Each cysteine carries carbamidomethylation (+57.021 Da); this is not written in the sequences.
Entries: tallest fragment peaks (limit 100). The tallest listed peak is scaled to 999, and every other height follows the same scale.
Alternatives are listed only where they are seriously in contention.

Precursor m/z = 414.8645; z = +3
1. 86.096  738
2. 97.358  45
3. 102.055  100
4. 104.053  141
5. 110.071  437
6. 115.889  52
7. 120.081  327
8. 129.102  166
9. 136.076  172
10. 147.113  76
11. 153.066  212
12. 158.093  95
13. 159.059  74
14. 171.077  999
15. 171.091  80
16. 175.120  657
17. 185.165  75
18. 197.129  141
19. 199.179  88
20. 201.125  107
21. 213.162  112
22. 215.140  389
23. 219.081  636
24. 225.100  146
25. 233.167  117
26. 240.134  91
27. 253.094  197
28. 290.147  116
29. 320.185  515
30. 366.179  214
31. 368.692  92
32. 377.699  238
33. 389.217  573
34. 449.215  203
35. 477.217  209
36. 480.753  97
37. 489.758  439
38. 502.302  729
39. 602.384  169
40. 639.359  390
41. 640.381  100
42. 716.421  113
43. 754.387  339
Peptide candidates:
- DMELDHLVDR (99%)
Mods: none; Precursor error: +0.5 ppm; Share of listed intensity explained: 63%; Bonds covered: 6 of 9; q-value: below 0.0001; Neutral mass: 1241.572 Da; Residues the ladder does not order: D1-L4
Assignments: 175.120 y1, 290.147 y2, 389.217 y3, 502.302 y4, 639.359 y5, 320.185 y5^2, 754.387 y6, 377.699 y6^2, 158.093 y1-17, 368.692 y6-18^2, 489.758 y8-18^2, 219.081 a2, 185.165 int LV-28, 213.162 int LV, 225.100 int DH-28, 253.094 int DH, 366.179 int LDH, 86.096 Imm-L/I, 102.055 Imm-E, 104.053 Imm-M, 110.071 Imm-H

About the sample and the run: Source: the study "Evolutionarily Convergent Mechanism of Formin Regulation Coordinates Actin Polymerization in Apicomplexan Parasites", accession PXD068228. Species sampled: Toxoplasma gondii ME49. Enzyme used for proteolysis: trypsin. The mass spectrometer used for acquisition was Orbitrap Eclipse.